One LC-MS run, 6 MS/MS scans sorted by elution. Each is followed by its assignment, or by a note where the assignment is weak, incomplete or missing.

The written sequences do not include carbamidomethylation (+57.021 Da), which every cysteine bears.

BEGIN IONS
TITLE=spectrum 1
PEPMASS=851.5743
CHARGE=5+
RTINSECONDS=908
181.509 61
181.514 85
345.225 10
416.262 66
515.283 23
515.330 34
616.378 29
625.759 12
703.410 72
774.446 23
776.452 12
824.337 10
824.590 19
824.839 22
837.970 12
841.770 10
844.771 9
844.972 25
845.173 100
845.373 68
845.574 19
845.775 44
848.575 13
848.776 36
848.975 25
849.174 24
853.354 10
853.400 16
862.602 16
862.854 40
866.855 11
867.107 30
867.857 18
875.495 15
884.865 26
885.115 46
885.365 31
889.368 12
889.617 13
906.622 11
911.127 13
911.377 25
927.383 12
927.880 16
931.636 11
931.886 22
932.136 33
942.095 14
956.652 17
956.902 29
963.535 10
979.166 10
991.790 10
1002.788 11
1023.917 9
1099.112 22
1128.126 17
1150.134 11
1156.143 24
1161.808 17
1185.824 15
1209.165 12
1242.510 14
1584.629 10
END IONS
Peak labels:
345.225 → y3
416.262 → y4
515.330 → y5
616.378 → y6
703.410 → y7
774.446 → y8
875.495 → y9
515.283 → b5
What it could be: {"KVTADPM(+15.99)DEDMPSPPARHEPMDHDMSDNESTASTVAVAR": 0.15, "KVTADPMDEDMPSPPARHEPM(+15.99)DHDMSDNESTASTVAVAR": 0.15, "KVTADPMDEDM(+15.99)PSPPARHEPMDHDMSDNESTASTVAVAR": 0.15, "KVTADPMDEDMPSPPARHEPMDHDM(+15.99)SDNESTASTVAVAR": 0.15, "other": 0.40}

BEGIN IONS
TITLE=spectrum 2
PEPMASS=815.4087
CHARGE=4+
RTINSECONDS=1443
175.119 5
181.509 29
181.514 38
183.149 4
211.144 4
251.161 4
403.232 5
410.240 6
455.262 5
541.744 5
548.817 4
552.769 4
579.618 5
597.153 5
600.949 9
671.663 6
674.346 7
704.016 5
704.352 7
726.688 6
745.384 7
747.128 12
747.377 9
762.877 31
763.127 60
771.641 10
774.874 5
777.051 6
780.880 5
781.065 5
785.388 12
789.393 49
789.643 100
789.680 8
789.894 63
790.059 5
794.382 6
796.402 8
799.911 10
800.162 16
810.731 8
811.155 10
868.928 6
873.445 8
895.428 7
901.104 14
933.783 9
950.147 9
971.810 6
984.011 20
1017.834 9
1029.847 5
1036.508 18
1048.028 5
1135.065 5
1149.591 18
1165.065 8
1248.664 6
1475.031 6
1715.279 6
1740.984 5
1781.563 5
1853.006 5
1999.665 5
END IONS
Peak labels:
175.119 → y1
403.232 → y3
674.346 → y6
745.384 → y7
873.445 → y8
1036.508 → y9
1149.591 → y10
1248.664 → y11
984.011 → y17 2+
762.877 → y26 4+
211.144 → b2
868.928 → b15 2+
579.618 → b15 3+
704.016 → b18 3+
183.149 → a2
811.155 → precursor-NH3 4+
704.352 → b18 3+ iso1
763.127 → y26 4+ iso1
What it could be: {"LPHLAM(+15.99)VTEHM(+15.99)PFSLHHVLYQAGVDLDR": 0.90}

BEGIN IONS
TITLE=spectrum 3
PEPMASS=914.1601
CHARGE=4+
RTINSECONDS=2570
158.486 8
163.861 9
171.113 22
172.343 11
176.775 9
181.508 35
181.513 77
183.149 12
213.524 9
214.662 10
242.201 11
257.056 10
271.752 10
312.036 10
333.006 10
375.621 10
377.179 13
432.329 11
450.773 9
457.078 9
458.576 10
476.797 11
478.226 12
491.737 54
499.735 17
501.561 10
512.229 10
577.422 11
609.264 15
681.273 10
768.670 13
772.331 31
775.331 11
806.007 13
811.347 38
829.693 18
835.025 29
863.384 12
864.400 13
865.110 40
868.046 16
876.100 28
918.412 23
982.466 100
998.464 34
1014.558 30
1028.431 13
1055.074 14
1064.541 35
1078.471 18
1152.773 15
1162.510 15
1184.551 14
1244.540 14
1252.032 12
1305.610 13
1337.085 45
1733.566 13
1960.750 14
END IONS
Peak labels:
377.179 → y3
478.226 → y4
609.264 → y5
772.331 → y6
982.466 → y8
491.737 → y8 2+
171.113 → b2
What it could be: {"AVPAMSMAWLHKDSPM(+15.99)AYASYM(+15.99)EAPLYMTSDR": 0.15, "AVPAMSM(+15.99)AWLHKDSPMAYASYM(+15.99)EAPLYMTSDR": 0.10, "AVPAM(+15.99)SMAWLHKDSPMAYASYM(+15.99)EAPLYMTSDR": 0.10, "AVPAMSM(+15.99)AWLHKDSPM(+15.99)AYASYMEAPLYMTSDR": 0.05, "other": 0.60}

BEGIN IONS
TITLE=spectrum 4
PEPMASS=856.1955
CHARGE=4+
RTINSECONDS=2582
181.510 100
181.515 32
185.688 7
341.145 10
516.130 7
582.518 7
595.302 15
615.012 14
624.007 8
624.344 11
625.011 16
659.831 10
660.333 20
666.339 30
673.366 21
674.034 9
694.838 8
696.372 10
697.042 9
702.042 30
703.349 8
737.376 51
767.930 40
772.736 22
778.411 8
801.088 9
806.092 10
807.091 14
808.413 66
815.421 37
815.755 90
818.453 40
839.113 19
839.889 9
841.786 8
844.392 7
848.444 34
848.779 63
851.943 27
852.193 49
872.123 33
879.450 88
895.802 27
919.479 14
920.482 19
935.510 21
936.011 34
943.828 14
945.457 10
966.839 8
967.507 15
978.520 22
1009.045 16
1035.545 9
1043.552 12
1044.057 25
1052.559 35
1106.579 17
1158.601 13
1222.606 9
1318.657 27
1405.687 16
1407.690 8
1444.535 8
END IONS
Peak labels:
595.302 → y5
666.339 → y6
737.376 → y7
808.413 → y8
879.450 → y9
978.520 → y10
1106.579 → y11
1318.657 → y13
659.831 → y13 2+
1405.687 → y14
703.349 → y14 2+
767.930 → b14 2+
818.453 → b15 2+
935.510 → b17 2+
624.007 → b17 3+
1009.045 → b18 2+
1052.559 → b19 2+
702.042 → b19 3+
1158.601 → b21 2+
772.736 → b21 3+
815.421 → b22 3+
848.444 → b23 3+
872.123 → b24 3+
895.802 → b25 3+
919.479 → b26 3+
966.839 → b28 3+
694.838 → y14-NH3 2+
1043.552 → b19-H2O 2+
851.943 → precursor-NH3 4+
341.145 → int(PDQ)
624.344 → b17 3+ iso1
815.755 → b22 3+ iso1
848.779 → b23 3+ iso1
852.193 → precursor-NH3 4+ iso1
936.011 → b17 2+ iso1
1044.057 → b19-H2O 2+ iso1
What it could be: {"GLMLQLVRPRPGTDTPHFSPDQVAAAAAFMAR": 0.90}

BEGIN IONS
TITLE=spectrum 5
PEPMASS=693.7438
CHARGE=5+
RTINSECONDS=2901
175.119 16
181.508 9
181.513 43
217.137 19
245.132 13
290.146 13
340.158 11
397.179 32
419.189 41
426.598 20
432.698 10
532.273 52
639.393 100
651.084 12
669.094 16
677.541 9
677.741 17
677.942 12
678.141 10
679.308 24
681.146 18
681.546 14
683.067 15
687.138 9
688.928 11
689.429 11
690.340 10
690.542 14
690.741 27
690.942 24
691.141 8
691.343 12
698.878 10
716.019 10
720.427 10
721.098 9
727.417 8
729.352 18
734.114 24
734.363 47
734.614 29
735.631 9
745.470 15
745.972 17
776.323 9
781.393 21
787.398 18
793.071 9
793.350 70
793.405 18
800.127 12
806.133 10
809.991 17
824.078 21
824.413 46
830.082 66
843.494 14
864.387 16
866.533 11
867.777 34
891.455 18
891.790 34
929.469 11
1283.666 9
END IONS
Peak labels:
175.119 → y1
290.146 → y2
419.189 → y3
532.273 → y4
679.308 → y5
340.158 → y5 2+
793.350 → y6
397.179 → y6 2+
864.387 → y7
432.698 → y7 2+
716.019 → b20 3+
787.398 → b22 3+
830.082 → b23 3+
867.777 → b24 3+
891.455 → b25 3+
929.469 → b26 3+
729.352 → y6-CH4SO
776.323 → y6-NH3
690.340 → precursor-NH3 5+
690.542 → precursor-NH3 5+ iso1
690.741 → precursor-NH3 5+ iso2
690.942 → precursor-NH3 5+ iso3
891.790 → b25 3+ iso1
What it could be: {"ATLADHEQMLGGKDPLMVHTLTQLANM(+15.99)LEDR": 0.90}

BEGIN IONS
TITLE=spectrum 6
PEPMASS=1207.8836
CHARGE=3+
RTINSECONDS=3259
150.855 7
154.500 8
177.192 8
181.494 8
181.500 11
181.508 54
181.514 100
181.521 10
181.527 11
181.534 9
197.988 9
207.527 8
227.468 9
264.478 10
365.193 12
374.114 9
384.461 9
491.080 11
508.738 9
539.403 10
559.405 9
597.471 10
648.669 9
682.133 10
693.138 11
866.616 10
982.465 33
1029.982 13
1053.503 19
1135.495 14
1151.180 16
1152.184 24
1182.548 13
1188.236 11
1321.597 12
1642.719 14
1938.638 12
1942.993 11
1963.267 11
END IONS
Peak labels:
982.465 → y8
1053.503 → y9
1182.548 → y10
1151.180 → y30 3+
1029.982 → b19 2+
What it could be: {"AVPAMSMAWLHKDSPMAYASYMEAPLYMTSDR": 0.60, "other": 0.40}

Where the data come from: The biological source of the sample is Chlamydomonas reinhardtii. Sample details: strain: CC-4422 (dhc1b-3, mt+); genotype: dhc1b-3 temperature-sensitive dynein-2 heavy chain mutant; material: cilia; treatment: 34 °C for 10 hours, in situ DSSO cross-linking; medium: Tris-acetate-phosphate (TAP); extract: DSSO cross-linked peptides, size exclusion chromatography fraction; fraction: SEC A4. The peptides result from digestion with trypsin. Instrument of acquisition: Orbitrap Eclipse.